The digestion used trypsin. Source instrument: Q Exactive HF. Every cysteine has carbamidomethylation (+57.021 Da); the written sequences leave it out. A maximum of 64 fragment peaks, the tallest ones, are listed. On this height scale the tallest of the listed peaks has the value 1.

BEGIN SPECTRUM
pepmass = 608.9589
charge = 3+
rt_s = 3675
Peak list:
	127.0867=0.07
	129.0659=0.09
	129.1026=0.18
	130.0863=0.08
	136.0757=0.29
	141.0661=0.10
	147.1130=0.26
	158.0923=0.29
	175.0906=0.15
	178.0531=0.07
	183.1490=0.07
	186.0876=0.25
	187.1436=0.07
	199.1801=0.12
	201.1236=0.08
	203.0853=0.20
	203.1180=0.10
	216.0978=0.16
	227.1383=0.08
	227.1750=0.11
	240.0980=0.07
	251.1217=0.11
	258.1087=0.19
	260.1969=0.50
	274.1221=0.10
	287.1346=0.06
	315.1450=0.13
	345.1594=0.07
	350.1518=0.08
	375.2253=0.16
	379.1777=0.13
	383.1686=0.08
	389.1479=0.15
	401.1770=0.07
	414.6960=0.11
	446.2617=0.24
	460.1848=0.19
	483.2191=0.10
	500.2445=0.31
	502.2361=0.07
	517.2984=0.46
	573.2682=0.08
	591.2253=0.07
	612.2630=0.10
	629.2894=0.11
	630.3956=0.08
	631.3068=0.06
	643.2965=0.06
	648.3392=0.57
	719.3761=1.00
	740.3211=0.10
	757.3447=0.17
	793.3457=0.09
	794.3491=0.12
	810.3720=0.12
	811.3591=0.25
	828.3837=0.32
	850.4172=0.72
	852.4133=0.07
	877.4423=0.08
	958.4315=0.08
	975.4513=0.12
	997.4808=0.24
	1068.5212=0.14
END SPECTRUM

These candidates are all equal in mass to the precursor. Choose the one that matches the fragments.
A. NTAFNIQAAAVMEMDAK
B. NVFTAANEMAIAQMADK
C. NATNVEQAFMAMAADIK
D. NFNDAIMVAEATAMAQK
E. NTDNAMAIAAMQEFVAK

NATNVEQAFMAMAADIK, option C.

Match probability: 0.99
Peak labels:
129.1026  y1-H2O
130.0863  y1-NH3
147.1130  y1
158.0923  a2
175.0906  MA-CO internal
186.0876  b2
203.0853  MA internal
216.0978  TN internal
240.0980  EQ-H2O internal
258.1087  EQ internal
260.1969  y2
274.1221  AMA internal
287.1346  b3
345.1594  AMAA internal
350.1518  AFM internal
375.2253  y3
383.1686  b4-H2O
389.1479  MAAD internal
401.1770  b4
446.2617  y4
483.2191  b5-NH3
500.2445  b5
517.2984  y5
612.2630  b6-NH3
629.2894  b6
631.3068  y6-NH3
648.3392  y6
719.3761  y7
740.3211  b7-NH3
757.3447  b7
810.3720  b8-H2O
811.3591  b8-NH3
828.3837  b8
850.4172  y8
958.4315  b9-NH3
975.4513  b9
997.4808  y9
1068.5212  y10